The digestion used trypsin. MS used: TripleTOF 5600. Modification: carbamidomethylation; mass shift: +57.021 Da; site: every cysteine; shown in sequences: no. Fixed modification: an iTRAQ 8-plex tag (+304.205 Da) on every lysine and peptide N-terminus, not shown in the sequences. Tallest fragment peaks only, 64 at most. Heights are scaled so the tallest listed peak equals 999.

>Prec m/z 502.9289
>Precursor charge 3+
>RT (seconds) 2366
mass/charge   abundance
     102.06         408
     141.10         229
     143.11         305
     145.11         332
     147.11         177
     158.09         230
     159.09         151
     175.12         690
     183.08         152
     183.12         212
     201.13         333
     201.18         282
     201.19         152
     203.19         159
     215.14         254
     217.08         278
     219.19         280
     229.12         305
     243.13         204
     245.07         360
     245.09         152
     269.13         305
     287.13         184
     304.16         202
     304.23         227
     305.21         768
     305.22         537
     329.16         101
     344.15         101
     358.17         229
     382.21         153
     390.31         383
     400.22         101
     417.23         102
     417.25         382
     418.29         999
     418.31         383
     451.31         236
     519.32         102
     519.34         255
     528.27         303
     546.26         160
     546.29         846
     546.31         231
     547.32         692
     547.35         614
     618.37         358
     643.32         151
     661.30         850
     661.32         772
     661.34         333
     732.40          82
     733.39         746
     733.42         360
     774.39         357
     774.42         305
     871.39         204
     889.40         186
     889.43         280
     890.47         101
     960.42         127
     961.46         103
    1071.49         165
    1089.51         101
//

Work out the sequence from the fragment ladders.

Since the precursor at m/z 502.9289 has charge 3+, its neutral mass is 1505.765 Da.

y fragments, read from the C-terminus, starting with one water and one proton (19.018):
y1 175.12: +156.10 = R
y2 304.16: +129.04 = E
y3 417.25: +113.09 = L/I
y4 546.29: +129.04 = E
y5 661.32: +115.03 = D
y6 774.39: +113.07 = L/I
y7 889.43: +115.04 = D
y9 1089.51: +200.08 = a gap that fits A + E (order open)
Intact peptide (MH+) less the final y ion: 417.26 = L/I with the terminal +304.21

The b ladder begins at 1.007 (a proton) and is read from the N-terminus:
b1 418.29: +417.28 = L/I with the terminal +304.21
b2 547.35: +129.06 = E

Joining the ladders at b 547.35 and y 889.43: 71.00 = A

The spectrum is assigned to LEADLDELER, calculated mass 1505.788 Da. Caveat: nothing in these steps tells L from I.

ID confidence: firm, 99%
Fragment annotation: 418.29 -> b1+, 546.29 -> y4+, 661.32 -> y5+, 305.21 -> whole tag, 175.12 -> y1+, 547.35 -> b2+, 390.31 -> a1+, 417.25 -> y3+, 618.37 -> b3+, 774.39 -> y6+, 528.27 -> y4-H2O+, 889.43 -> y7+, 519.34 -> a2+, 158.09 -> y1-NH3+, 304.16 -> y2+, 287.13 -> y2-NH3+, 1071.49 -> y9-H2O+, 643.32 -> y5-H2O+, 344.15 -> int DLD, 400.22 -> y3-NH3+, 1089.51 -> y9+